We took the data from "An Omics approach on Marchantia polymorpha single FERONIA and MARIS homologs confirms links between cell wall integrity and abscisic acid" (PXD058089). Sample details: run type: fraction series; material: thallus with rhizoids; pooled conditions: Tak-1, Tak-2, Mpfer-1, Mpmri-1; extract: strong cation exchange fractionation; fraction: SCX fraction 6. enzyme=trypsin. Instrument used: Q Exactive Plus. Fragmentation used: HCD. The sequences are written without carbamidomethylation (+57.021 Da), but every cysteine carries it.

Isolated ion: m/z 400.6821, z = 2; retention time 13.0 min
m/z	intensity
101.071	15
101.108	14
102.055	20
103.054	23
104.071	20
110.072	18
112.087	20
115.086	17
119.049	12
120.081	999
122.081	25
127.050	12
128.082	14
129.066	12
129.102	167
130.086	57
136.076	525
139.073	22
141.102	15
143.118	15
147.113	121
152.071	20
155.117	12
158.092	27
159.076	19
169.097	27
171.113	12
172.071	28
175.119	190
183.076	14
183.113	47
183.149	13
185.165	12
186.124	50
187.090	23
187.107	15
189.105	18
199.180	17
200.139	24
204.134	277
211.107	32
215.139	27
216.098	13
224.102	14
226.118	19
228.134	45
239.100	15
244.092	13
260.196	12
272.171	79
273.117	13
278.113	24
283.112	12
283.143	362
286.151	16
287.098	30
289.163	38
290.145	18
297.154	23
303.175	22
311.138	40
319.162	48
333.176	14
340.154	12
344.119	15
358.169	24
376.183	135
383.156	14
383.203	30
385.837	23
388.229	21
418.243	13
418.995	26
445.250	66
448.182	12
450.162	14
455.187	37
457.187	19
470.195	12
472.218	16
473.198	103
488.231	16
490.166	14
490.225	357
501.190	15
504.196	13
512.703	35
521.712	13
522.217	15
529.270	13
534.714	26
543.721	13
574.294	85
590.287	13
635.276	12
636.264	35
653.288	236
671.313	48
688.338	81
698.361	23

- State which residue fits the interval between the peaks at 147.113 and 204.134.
  The peaks are 57.021 apart, matching glycine (G) with residue mass 57.021.

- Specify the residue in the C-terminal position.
  That is lysine (K).

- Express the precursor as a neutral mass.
  In daltons, 799.350, from (m/z − 1.00728) × 2.

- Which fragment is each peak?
  101.108,imm. K
120.081,imm. F
129.102,y1-H2O
130.086,y1-NH3
136.076,imm. Y
147.113,y1
172.071,NG internal
186.124,y2-H2O
187.107,y2-NH3
204.134,y2
278.113,YN internal
283.143,a2
287.098,NGD internal
311.138,b2
319.162,y3
344.119,NGDG internal
358.169,y4-H2O
376.183,y4
450.162,YNGD internal
472.218,y5-H2O
473.198,y5-NH3
490.225,y5
635.276,y6-H2O
636.264,y6-NH3
653.288,y6

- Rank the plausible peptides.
  FYNGDGK
Match confidence: high